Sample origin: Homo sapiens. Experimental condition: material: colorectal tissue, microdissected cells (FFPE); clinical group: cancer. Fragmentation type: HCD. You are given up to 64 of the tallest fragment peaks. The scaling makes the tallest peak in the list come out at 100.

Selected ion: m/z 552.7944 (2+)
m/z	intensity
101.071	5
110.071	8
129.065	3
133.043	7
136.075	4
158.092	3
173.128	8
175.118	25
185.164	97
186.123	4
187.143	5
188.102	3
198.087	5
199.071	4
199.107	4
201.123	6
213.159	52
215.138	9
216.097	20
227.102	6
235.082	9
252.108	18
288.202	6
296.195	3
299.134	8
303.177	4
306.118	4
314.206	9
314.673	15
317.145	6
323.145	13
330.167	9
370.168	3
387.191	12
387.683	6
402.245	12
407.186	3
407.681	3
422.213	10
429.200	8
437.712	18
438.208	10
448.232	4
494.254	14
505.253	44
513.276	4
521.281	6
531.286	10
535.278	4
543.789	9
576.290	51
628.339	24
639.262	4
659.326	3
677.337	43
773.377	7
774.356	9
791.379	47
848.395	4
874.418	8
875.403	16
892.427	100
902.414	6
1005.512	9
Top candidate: VLTNTAGC(cam)LR (prob. 0.99)
Theoretical neutral mass: 1103.5757 Da
Precursor error: -1.3 ppm
From protein: Catenin delta-1 (CTNND1, O60716)
Location: 526-535
Taxon: Homo sapiens
Neutral mass: 1103.574 Da
Annotated peaks: 892.427 (y_8), 185.164 (a_2), 213.159 (b_2), 576.290 (y_5), 791.379 (y_7), 505.253 (y_4), 677.337 (y_6), 175.118 (y_1), 216.097 (int TN), 437.712 (y_8-H2O++), 875.403 (y_8-NH3), 494.254 (y_9-H2O++), 387.191 (y_7-H2O++), 438.208 (y_8-NH3++), 774.356 (y_7-NH3), 215.138 (int LT), 314.206 (b_3), 1005.512 (y_9), 330.167 (y_6-H2O++), 543.789 (precursor-H2O++), 874.418 (y_8-H2O), 299.134 (int TNT-H2O), 773.377 (y_7-H2O), 133.043 (C(cam) immonium), 317.145 (int TNT), 288.202 (y_2), 387.683 (y_7-NH3++), 198.087 (int TN-H2O), 187.143 (int LT-CO), 101.071 (int AG-CO), 448.232 (y_3), 659.326 (y_6-H2O), 296.195 (b_3-H2O), 158.092 (y_1-NH3), 129.065 (int AG), 188.102 (int TN-CO)